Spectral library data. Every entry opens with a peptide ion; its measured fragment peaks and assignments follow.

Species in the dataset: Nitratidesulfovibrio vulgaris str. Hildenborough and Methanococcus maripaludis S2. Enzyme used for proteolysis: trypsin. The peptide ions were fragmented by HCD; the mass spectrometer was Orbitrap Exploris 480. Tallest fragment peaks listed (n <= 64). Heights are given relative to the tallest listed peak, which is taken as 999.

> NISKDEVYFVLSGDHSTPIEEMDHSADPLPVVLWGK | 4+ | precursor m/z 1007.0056
```
m/z 110.072, Int. 347 (imm(H))
m/z 111.921, Int. 111
m/z 111.948, Int. 171
m/z 120.081, Int. 215 (imm(F))
m/z 129.103, Int. 513 (y1-H2O)
m/z 147.113, Int. 139 (y1)
m/z 159.092, Int. 309 (imm(W))
m/z 175.120, Int. 108
m/z 197.129, Int. 119 (PV internal)
m/z 200.140, Int. 999 (a2)
m/z 204.135, Int. 320 (y2)
m/z 216.135, Int. 291 (SK internal)
m/z 228.135, Int. 476 (b2)
m/z 296.199, Int. 121 (PVV internal)
m/z 315.169, Int. 115 (b3)
m/z 390.216, Int. 546 (y3)
m/z 503.300, Int. 349 (y4)
m/z 548.772, Int. 112 (b9^2+)
m/z 602.372, Int. 163 (y5)
m/z 709.900, Int. 169 (y13^2+)
m/z 786.404, Int. 121 (b7)
m/z 798.491, Int. 254 (y7)
m/z 879.363, Int. 130
m/z 944.456, Int. 208
m/z 949.469, Int. 157 (b8)
m/z 950.221, Int. 123 (y34^4+)
m/z 950.473, Int. 466 (y34^4+ 13C)
m/z 950.722, Int. 316 (y34^4+ 13C2)
m/z 962.458, Int. 182
m/z 968.468, Int. 172
m/z 978.983, Int. 128
m/z 981.489, Int. 115
m/z 989.481, Int. 188
m/z 993.033, Int. 405
m/z 998.500, Int. 242
m/z 998.965, Int. 153
m/z 1000.810, Int. 132
m/z 1002.751, Int. 570 (precursor-NH3^4+)
m/z 1003.001, Int. 623 (precursor-NH3^4+ 13C)
m/z 1008.633, Int. 660 (y9)
m/z 1067.525, Int. 253
m/z 1076.516, Int. 271 (b29^3+)
m/z 1081.549, Int. 120
m/z 1096.540, Int. 149 (b9)
m/z 1117.571, Int. 130 (y20^2+)
m/z 1123.662, Int. 178 (y10)
m/z 1141.887, Int. 173 (b31^3+)
m/z 1161.100, Int. 129 (y21^2+)
m/z 1161.576, Int. 157
m/z 1175.237, Int. 282
m/z 1181.576, Int. 111
m/z 1194.672, Int. 105
m/z 1194.929, Int. 151 (y32^3+)
m/z 1195.248, Int. 258
m/z 1195.602, Int. 488 (b10)
m/z 1196.623, Int. 120
m/z 1213.601, Int. 105
m/z 1266.620, Int. 327 (y34^3+)
m/z 1281.720, Int. 186 (y12)
m/z 1282.742, Int. 143
m/z 1304.117, Int. 171 (b23^2+)
m/z 1316.137, Int. 136
m/z 1359.168, Int. 161 (y25^2+)
m/z 1396.130, Int. 120
```
Match confidence: very strong, 99%

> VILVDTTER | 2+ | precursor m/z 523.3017
```
m/z 101.071, Int. 25
m/z 102.056, Int. 36 (imm(E))
m/z 110.072, Int. 78
m/z 120.081, Int. 76
m/z 129.066, Int. 34
m/z 129.103, Int. 286
m/z 130.087, Int. 52
m/z 136.076, Int. 114
m/z 147.113, Int. 101
m/z 148.061, Int. 43
m/z 159.092, Int. 31
m/z 169.098, Int. 23
m/z 175.120, Int. 148 (y1)
m/z 185.166, Int. 835 (a2)
m/z 189.088, Int. 45 (DT-CO internal)
m/z 197.129, Int. 72
m/z 199.181, Int. 58 (IL-CO internal)
m/z 201.125, Int. 28
m/z 213.161, Int. 563 (b2)
m/z 215.140, Int. 243
m/z 217.081, Int. 38 (DT internal)
m/z 226.121, Int. 28
m/z 227.176, Int. 41 (IL internal)
m/z 229.120, Int. 24
m/z 237.124, Int. 67
m/z 243.135, Int. 27
m/z 244.167, Int. 24
m/z 326.245, Int. 156 (b3)
m/z 359.183, Int. 24
m/z 401.205, Int. 78
m/z 401.707, Int. 241
m/z 405.211, Int. 24 (y3)
m/z 457.159, Int. 43
m/z 466.759, Int. 56
m/z 506.259, Int. 442 (y4)
m/z 514.303, Int. 28
m/z 556.222, Int. 36
m/z 557.224, Int. 43
m/z 558.237, Int. 24
m/z 583.307, Int. 37
m/z 590.328, Int. 33
m/z 604.259, Int. 56 (y5-NH3)
m/z 621.286, Int. 811 (y5)
m/z 628.407, Int. 25
m/z 629.412, Int. 57
m/z 656.304, Int. 25
m/z 667.350, Int. 66
m/z 674.336, Int. 28
m/z 702.343, Int. 23 (y6-H2O)
m/z 703.331, Int. 24 (y6-NH3)
m/z 704.347, Int. 52
m/z 705.347, Int. 70
m/z 720.355, Int. 631 (y6)
m/z 780.348, Int. 45
m/z 781.368, Int. 30
m/z 782.415, Int. 28
m/z 801.402, Int. 72
m/z 802.405, Int. 198
m/z 815.434, Int. 24 (y7-H2O)
m/z 818.409, Int. 26
m/z 830.419, Int. 28
m/z 833.440, Int. 999 (y7)
m/z 932.506, Int. 25
m/z 946.524, Int. 57 (y8)
```
Match confidence: very strong, 99%